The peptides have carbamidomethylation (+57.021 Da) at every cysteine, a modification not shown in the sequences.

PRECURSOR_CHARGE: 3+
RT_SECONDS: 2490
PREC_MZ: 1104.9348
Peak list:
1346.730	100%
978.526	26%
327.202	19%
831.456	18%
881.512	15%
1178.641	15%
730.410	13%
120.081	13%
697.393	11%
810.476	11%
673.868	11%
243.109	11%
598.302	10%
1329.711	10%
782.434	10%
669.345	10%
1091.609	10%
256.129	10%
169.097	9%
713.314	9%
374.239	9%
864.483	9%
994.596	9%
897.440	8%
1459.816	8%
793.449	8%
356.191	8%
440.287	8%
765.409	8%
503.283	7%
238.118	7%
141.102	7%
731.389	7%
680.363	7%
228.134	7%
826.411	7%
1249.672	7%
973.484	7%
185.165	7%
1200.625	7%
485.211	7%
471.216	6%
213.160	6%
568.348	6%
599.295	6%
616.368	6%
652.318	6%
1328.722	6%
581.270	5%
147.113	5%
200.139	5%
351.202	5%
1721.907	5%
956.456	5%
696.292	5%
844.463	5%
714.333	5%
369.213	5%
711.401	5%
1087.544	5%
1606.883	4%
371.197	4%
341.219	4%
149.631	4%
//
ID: LVNLQELALNQNQLDFLPASLFTNLENLK (confidence 99%)
PTMs: none; Elemental formula: C150H242N38O46; Monoisotopic mass: 3311.7765 Da; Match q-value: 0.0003; Organism: Homo sapiens; Measured neutral mass: 3311.783 Da; Order not shown by the fragments: L1-V2, N10-L14, N27-L28
Assignments: 120.08: immonium F | 141.10: int. PA-CO | 147.11: y1 | 169.10: int. PA | 185.17: a2 | 200.14: int. NL-CO | 213.16: b2 | 228.13: int. NL | 238.12: int. PAS-H2O | 243.11: int. NQ | 256.13: int. PAS | 327.20: b3 | 356.19: int. NLQ | 369.21: int. LPAS | 374.24: y3 | 440.29: b4 | 471.22: int. NQLD | 485.21: int. NQNQ | 503.28: y4 | 568.35: b5 | 616.37: y5 | 673.87: y12(2+) | 680.36: b6-NH3 | 697.39: b6 | 730.41: y6 | 793.45: b7-NH3 | 810.48: b7 | 831.46: y7 | 864.48: b8-NH3 | 881.51: b8 | 978.53: y8 | 994.60: b9 | 1091.61: y9 | 1178.64: y10 | 1249.67: y11 | 1328.72: y12-H2O | 1329.71: y12-NH3 | 1346.73: y12 | 1459.82: y13 | 1606.88: y14 | 1721.91: y15

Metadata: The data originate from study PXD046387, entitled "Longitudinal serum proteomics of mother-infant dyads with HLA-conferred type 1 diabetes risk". The sample was sourced from Homo sapiens. The proteins were cleaved with trypsin. Measured on Q Exactive HF (HCD).